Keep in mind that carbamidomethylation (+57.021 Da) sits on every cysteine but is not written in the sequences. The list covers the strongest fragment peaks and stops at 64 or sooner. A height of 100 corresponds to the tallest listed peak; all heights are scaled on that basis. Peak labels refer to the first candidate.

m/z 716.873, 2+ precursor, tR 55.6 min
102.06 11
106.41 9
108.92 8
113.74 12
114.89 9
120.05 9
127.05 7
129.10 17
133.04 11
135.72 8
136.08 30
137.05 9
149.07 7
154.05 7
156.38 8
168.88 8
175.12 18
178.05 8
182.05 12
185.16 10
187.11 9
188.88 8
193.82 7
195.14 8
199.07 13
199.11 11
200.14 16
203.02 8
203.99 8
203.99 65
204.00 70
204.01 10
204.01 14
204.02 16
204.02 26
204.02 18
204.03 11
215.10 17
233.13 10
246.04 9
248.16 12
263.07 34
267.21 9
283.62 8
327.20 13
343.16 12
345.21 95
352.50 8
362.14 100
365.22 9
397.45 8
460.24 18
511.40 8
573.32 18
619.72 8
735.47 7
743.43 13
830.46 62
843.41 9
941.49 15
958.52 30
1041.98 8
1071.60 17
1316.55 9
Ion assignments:
| m/z | ion |
|---|---|
| 248.16 | y2 +TK |
| 345.21 | y3 +P |
| 460.24 | y4 +D |
| 573.32 | y5 +I |
| 743.43 | y7 +GI |
| 830.46 | y8 +S |
| 958.52 | y9 +Q |
| 1071.60 | y10 +I |
| 215.10 | b2 +VD |
| 362.14 | b3 +M(ox) |
| 129.10 | y1-H2O |
| 327.20 | y3-H2O |
| 941.49 | y9-NH3 |
| 187.11 | a2 |
Sequence: VDM(ox)IQSGIIDPTK (confident)
Calculated monoisotopic mass: 1431.7279 Da
Share of listed intensity explained: 40%
Bonds covered: 9 of 12

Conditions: Protein digestion was performed with trypsin. Analysis was carried out on Q Exactive.